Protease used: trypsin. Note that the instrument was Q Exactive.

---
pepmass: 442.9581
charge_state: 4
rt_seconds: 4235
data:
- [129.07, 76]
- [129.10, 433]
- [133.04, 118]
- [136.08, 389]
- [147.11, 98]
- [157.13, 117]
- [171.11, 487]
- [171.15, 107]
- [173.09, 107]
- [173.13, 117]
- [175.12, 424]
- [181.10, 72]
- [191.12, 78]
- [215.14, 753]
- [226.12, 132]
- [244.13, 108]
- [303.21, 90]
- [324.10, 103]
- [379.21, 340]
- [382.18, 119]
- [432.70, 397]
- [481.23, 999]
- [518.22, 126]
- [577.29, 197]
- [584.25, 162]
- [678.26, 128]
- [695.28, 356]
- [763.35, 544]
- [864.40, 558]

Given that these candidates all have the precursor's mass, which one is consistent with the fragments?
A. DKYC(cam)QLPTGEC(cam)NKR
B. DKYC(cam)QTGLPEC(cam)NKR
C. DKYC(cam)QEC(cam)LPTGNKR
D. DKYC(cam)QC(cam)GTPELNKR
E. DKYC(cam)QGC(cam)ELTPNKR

Answer: A
Match counts for b and y ions: 10 for A, 6 for B, 5 for C, 5 for D and 5 for E.

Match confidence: 98%
Fragment matches:
| m/z | ion |
|---|---|
| 133.04 | C(cam) immonium |
| 136.08 | Y immonium |
| 175.12 | y1 |
| 226.12 | b2-H2O |
| 244.13 | b2 |
| 303.21 | y2 |
| 324.10 | internal YC(cam) |
| 382.18 | y6++ |
| 432.70 | y7++ |
| 481.23 | y8++ |
| 577.29 | y4 |
| 678.26 | b5-NH3 |
| 695.28 | b5 |
| 763.35 | y6 |
| 864.40 | y7 |